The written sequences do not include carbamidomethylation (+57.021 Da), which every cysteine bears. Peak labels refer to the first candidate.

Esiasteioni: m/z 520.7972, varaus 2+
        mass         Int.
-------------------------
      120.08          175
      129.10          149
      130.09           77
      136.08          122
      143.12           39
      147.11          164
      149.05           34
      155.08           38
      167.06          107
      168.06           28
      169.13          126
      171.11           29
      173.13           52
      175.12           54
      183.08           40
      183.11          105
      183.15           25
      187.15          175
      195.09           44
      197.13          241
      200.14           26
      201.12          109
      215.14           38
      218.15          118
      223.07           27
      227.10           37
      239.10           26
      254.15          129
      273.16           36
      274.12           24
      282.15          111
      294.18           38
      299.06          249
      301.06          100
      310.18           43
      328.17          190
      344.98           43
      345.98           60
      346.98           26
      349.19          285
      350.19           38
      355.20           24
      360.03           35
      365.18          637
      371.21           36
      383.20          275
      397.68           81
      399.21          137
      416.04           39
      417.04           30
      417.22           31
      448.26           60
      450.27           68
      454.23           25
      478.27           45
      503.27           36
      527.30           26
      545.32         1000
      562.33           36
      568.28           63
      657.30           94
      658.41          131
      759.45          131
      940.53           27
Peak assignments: y1 147.11, y2 218.15, y3 349.19, y4 448.26, y5 545.32, y5²⁺ 273.16, y6 658.41, y7 759.45, b2 183.08, b3 282.15, b4 383.20, y1-H2O 129.10, y1-NH3 130.09, y2-H2O 200.14, y2-NH3 201.12, b4-H2O 365.18, b5-H2O 478.27, a2 155.08, a3 254.15, a4 355.20, AV-CO internal 143.12, PV-CO internal 169.13, AV internal 171.11, TI-CO internal 187.15, PV internal 197.13, TI internal 215.14, PVM internal 328.17, PVMA internal 399.21
Top candidate: (-17.03)-QAVTIPVMAK [0.99]
Mods: cyclisation to pyroglutamate on the N-terminus
Formula: C47H81N11O13S
Calculated monoisotopic mass: 1039.5736 Da
Mass error: +6.0 ppm
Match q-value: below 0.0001
Order not shown by the fragments: Q1-A2

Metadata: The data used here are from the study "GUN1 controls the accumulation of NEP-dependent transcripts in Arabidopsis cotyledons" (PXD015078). Sample from Arabidopsis thaliana. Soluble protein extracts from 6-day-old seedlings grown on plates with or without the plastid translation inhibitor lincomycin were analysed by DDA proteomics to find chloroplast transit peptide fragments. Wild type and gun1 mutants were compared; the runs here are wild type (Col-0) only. The protease here was trypsin. The spectra were recorded on Q Exactive.